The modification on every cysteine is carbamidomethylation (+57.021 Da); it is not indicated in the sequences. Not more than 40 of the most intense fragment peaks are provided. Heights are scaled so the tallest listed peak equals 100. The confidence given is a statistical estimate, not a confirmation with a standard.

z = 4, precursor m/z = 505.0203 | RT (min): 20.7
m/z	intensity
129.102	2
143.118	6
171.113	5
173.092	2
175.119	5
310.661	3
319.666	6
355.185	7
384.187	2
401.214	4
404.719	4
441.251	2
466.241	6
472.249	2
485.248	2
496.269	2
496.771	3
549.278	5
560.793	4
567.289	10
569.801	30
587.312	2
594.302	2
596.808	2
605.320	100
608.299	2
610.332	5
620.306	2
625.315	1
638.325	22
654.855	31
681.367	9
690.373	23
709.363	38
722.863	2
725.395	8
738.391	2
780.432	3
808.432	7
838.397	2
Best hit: RPPDTAAVAEQRPGVAPER [0.99]
Molecular formula: C85H141N29O28
Neutral mass: 2016.052 Da
What each peak is: y1+ at 175.12, y3+ at 401.21, y4+ at 472.25, y7+ at 725.40, y8++ at 441.25, y10++ at 569.80, y11++ at 605.32, y12++ at 654.86, y13++ at 690.37, b4+ at 466.24, b5+ at 567.29, b6+ at 638.33, b6++ at 319.67, b7+ at 709.36, b7++ at 355.19, b8+ at 808.43, b8++ at 404.72, y3-NH3+ at 384.19, y6-H2O+ at 610.33, y9-NH3++ at 496.77, y10-H2O++ at 560.79, y11-NH3++ at 596.81, y13-H2O++ at 681.37, b5-H2O+ at 549.28, b6-H2O++ at 310.66, a8+ at 780.43, int. AV-CO at 143.12, int. AV at 171.11, int. TA at 173.09, int. AEQR at 485.25

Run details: The sample: run type: standard. Spectra were acquired by HCD fragmentation. The sample consists of synthetic peptides.